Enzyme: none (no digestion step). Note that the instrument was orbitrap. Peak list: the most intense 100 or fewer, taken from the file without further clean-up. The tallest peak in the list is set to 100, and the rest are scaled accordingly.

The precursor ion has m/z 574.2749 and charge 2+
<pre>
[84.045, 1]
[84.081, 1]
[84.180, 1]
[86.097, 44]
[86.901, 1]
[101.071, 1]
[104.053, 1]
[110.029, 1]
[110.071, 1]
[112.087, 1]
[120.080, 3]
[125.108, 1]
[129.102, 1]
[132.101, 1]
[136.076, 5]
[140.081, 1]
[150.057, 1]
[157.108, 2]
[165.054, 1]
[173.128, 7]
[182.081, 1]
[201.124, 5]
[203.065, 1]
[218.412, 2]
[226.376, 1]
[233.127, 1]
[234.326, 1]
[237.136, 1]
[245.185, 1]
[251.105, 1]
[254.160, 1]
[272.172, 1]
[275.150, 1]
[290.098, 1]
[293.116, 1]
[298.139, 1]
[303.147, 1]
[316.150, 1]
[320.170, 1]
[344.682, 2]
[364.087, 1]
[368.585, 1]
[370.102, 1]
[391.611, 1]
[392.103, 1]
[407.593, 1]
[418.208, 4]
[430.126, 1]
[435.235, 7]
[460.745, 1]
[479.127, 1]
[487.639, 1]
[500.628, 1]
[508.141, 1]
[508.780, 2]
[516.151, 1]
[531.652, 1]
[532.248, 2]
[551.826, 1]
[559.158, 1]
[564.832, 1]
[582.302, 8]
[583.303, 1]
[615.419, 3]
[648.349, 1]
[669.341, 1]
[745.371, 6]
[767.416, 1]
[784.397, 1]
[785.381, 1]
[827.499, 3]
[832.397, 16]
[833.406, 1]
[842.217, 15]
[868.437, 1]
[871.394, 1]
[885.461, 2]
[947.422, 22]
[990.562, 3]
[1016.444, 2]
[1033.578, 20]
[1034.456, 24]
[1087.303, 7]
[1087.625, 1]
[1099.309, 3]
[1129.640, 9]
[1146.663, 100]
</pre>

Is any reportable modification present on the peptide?
None to report.

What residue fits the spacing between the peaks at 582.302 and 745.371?
The observed gap, 163.069, agrees with the residue mass of tyrosine (Y), 163.063.

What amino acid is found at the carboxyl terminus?
That is tyrosine (Y).

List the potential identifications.
ISDSYFPRY
Est. probability: 99%

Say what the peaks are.
86.097	L/I immonium
112.087	R-NH3 immonium
120.080	F immonium
136.076	Y immonium
173.128	a2
182.081	y1
201.124	b2
203.065	int(SD)
254.160	int(PR)
290.098	int(SDS)
298.139	b3-H2O
316.150	b3
320.170	y2-H2O
418.208	y3-NH3
435.235	y3
582.302	y4
583.303	y4 13C
745.371	y5
832.397	y6
833.406	y6 13C
947.422	y7
1016.444	y8-H2O
1034.456	y8

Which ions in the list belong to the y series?
y1, y3, y4, y5, y6, y7 and y8.